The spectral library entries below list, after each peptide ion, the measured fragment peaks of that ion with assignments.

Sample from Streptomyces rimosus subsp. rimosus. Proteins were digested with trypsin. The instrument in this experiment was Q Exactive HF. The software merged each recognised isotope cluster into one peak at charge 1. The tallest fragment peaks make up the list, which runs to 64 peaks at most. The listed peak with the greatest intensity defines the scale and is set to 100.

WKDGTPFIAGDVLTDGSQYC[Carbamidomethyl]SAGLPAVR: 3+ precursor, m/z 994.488
227.103 <9>
240.135 <8>
245.129 <12> int. PF
251.151 <10>
266.151 <12>
296.107 <21> int. YC[Carbamidomethyl]-CO
324.102 <18> int. YC[Carbamidomethyl]
395.140 <31>
395.191 <8>
425.250 <11> y4-NH3+
442.278 <99> y4+
455.219 <9>
466.230 <14>
501.282 <20>
505.279 <14>
554.285 <9>
588.283 <9> b5+
601.303 <20> int. PFIAGD
612.386 <49> y6+
637.330 <7>
663.384 <9>
683.425 <30> y7+
727.376 <64>
729.369 <7>
770.456 <63> y8+
791.398 <7>
826.444 <14>
915.474 <24>
920.434 <26>
930.486 <100> y9+
945.484 <29> b8+
951.414 <8>
955.479 <11>
960.481 <7>
976.468 <11>
1016.524 <12> b9+
1029.531 <8>
1054.551 <10>
1065.488 <34>
1093.548 <97> y10+
1109.553 <15>
1124.635 <7>
1188.573 <20> b11+
1204.586 <10> y11-NH3+
1221.599 <29> y11+
1255.691 <11>
1280.651 <39>
1287.638 <23> b12+
1308.634 <15> y12+
1326.726 <28>
1334.667 <8>
1365.660 <42> y13+
1400.722 <19> b13+
1416.722 <14>
1439.793 <26>
1480.682 <18> y14+
1581.734 <46> y15+
1616.790 <8> b15+
1694.845 <9>
1695.816 <9>
1739.971 <9>
1749.886 <43>
1784.924 <58>
1848.952 <9>
P(correct): 0.99

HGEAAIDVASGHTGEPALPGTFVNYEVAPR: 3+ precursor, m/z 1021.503
147.113 <3>
159.092 <7>
169.097 <3>
175.119 <5> y1+
195.088 <6> b2+
265.119 <4>
267.109 <4>
293.113 <9>
324.129 <3> b3+
333.193 <9>
366.177 <3>
434.241 <7>
466.206 <4> b5+
484.217 <3>
505.280 <3>
540.268 <4>
560.324 <5>
579.292 <3> b6+
613.262 <3>
618.365 <3>
630.288 <14>
640.270 <3>
658.283 <18>
694.313 <4> b7+
751.891 <3>
765.358 <5> b16++
844.458 <23>
848.429 <3> y7+
854.400 <5>
906.483 <3>
990.464 <3> b11-H2O+
1003.474 <3>
1008.479 <3> b11+
1082.517 <4>
1135.532 <6>
1187.587 <5>
1197.546 <16>
1233.603 <4> y24-H2O++
1246.572 <3> b13+
1252.621 <3> y11+
1286.671 <3>
1332.652 <3> y12-NH3+
1349.675 <3>
1349.688 <44> y12+
1383.720 <27>
1385.715 <5>
1404.643 <3> a15+
1414.630 <4> b15-H2O+
1423.636 <10>
1432.642 <16> b15+
1462.751 <3> y13+
1520.754 <3>
1520.769 <5>
1554.723 <3>
1600.742 <8> b17+
1607.745 <4>
1630.861 <16> y15+
1713.814 <3> b18+
1722.895 <16>
1812.946 <3>
1816.920 <5> y17+
1917.943 <3> y18+
2022.983 <6>
2040.970 <100>
P(correct): 0.99

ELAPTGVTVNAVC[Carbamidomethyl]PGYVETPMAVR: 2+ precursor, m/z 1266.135
175.119 <9> y1+
199.108 <5> int. PT
215.139 <4> a2+
219.087 <5>
238.119 <3> int. PTG-H2O
243.134 <4> b2+
256.130 <8> int. PTG
273.157 <4>
327.203 <16>
355.199 <20> int. PTGV
426.236 <3>
438.236 <16>
456.248 <10> int. PTGVT
476.255 <4>
509.270 <3>
533.274 <6>
537.308 <10>
551.284 <7> b6-H2O+
555.312 <3> int. PTGVTV
569.299 <4> b6+
573.320 <24> y5+
586.341 <5>
587.327 <3>
604.348 <23>
640.369 <5> a7+
650.353 <6> b7-H2O+
668.363 <15> b7+
674.369 <19> y6+
740.394 <9>
751.402 <5> b8-H2O+
803.409 <17> y7+
822.449 <5>
839.493 <6>
840.478 <3>
850.467 <5> b9-H2O+
902.478 <14> y8+
1035.551 <5> b11-H2O+
1065.543 <4> y9+
1122.569 <8> y10+
1219.617 <96> y11+
1222.636 <4>
1361.640 <4> y12-H2O+
1363.635 <3>
1379.649 <100> y12+
1454.784 <6>
1455.764 <3>
1478.716 <51> y13+
1522.785 <4>
1549.754 <35> y14+
1640.841 <13>
1647.777 <4>
1663.798 <86> y15+
1666.788 <7>
1711.900 <4>
1763.867 <30>
1812.918 <12>
1864.917 <86>
1928.947 <5>
1964.007 <4>
2021.030 <5>
2122.052 <4>
2201.087 <4> y21-NH3+
2218.112 <10> y21+
2220.093 <3>
P(correct): 0.99